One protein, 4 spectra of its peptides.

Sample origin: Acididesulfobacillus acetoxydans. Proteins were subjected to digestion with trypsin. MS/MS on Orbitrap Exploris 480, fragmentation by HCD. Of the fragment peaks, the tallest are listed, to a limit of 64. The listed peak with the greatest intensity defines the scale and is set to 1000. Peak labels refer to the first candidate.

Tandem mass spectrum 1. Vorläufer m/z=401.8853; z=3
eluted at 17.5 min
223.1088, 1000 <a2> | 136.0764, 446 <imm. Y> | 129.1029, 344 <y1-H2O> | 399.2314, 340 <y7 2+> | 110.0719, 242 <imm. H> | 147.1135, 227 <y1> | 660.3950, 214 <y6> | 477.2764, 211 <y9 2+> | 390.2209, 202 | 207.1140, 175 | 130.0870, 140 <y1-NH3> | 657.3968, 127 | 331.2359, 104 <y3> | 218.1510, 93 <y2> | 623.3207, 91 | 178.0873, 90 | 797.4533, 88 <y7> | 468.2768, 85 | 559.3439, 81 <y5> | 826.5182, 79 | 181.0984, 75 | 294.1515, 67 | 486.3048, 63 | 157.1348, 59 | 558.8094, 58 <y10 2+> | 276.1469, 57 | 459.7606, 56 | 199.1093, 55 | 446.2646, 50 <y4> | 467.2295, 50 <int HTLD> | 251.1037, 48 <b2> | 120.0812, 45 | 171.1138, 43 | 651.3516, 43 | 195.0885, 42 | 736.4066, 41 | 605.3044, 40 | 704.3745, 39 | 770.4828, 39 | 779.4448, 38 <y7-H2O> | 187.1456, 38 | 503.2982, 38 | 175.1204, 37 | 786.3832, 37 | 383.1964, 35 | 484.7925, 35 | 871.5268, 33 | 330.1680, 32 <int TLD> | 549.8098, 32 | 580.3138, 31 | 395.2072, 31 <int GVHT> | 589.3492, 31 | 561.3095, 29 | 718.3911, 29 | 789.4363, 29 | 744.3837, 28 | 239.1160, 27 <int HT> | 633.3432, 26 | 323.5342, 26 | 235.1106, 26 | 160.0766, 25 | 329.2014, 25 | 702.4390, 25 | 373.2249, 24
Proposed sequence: SYGVHTLDLAK 0.99

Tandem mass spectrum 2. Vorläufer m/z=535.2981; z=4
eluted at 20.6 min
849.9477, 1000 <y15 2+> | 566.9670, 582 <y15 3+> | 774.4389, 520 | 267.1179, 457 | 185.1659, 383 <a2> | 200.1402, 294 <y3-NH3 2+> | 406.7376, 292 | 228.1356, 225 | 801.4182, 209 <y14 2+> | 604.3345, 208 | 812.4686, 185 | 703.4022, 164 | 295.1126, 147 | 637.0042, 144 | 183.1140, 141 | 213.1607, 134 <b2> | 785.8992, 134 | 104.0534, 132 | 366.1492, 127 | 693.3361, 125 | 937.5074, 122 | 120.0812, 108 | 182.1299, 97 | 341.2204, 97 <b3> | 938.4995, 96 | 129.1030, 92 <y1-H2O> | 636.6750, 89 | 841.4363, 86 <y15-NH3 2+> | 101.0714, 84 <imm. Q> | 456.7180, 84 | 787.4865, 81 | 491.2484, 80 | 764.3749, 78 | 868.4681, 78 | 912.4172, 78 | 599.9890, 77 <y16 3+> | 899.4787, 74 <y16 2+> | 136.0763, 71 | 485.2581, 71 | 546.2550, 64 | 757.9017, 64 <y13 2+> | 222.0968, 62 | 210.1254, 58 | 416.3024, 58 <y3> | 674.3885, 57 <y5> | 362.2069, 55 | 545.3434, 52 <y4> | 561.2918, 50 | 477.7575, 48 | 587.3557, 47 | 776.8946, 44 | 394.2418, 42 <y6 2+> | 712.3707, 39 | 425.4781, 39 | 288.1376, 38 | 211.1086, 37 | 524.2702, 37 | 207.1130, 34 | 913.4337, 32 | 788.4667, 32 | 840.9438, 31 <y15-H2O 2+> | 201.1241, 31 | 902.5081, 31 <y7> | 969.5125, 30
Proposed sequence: IVQVPSNERGGVDLEELRK 0.99
Probably co-isolated: MYAVIETGGK, 2+, precursor 534.77. Ions: b2 295.1126, y4 362.2069, b3 366.1492, y5 491.2484, y6 604.3345, y7 703.4022, y8 774.4389, y9 937.5074

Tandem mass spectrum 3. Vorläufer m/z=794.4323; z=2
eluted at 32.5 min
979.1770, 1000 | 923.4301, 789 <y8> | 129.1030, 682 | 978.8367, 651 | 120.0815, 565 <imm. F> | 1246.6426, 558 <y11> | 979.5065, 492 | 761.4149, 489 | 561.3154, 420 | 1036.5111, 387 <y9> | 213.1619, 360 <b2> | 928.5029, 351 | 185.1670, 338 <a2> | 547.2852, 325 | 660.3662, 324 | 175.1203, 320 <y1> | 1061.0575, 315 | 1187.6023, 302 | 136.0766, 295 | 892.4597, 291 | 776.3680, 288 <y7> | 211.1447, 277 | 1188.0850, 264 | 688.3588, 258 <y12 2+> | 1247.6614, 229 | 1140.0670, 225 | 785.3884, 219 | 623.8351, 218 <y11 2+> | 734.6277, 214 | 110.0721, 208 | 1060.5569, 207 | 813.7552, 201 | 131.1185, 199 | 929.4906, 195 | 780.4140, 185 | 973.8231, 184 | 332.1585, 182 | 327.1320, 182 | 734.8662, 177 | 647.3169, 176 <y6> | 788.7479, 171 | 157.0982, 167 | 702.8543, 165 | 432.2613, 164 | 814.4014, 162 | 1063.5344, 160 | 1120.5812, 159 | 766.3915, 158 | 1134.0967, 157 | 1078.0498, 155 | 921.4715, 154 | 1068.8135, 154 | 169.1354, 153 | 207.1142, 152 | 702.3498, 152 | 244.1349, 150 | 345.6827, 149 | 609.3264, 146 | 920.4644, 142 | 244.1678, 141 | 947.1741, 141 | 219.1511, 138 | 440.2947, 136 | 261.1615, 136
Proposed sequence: VLEPLIFEQSAEGR 0.99

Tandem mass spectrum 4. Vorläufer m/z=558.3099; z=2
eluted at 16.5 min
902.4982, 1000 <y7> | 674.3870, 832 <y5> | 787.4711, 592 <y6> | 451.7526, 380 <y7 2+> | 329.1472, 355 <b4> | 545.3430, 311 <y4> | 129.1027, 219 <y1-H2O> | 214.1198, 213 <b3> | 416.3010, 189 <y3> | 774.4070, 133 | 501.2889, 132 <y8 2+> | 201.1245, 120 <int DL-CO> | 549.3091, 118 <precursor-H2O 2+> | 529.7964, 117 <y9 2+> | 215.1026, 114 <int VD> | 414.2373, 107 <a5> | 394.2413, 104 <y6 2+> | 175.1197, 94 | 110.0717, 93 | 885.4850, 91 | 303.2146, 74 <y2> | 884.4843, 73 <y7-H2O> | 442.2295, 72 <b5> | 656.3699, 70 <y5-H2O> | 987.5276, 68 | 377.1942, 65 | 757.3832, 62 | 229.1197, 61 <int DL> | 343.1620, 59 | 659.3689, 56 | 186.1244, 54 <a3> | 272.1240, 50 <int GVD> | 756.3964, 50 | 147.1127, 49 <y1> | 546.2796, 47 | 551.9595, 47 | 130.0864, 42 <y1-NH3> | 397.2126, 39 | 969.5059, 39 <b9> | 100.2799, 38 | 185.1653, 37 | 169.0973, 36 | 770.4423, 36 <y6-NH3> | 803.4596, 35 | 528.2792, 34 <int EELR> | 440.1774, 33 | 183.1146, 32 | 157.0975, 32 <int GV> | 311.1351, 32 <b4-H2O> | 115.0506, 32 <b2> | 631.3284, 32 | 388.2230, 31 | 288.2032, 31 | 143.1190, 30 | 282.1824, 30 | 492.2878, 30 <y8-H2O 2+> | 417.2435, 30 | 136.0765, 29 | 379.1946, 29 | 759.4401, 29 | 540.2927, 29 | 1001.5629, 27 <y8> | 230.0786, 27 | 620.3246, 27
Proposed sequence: GGVDLEELRK 0.99

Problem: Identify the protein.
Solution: Probable glycine dehydrogenase (decarboxylating) subunit 2 (gcvPB, A0A8S0X104).

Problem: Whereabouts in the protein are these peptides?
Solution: VLEPLIFEQSAEGR (3-16), IVQVPSNERGGVDLEELRK (186-204), GGVDLEELRK (195-204), SYGVHTLDLAK (392-402).

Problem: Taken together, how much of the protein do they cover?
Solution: Residue count: 44 covered of 487 total (9%).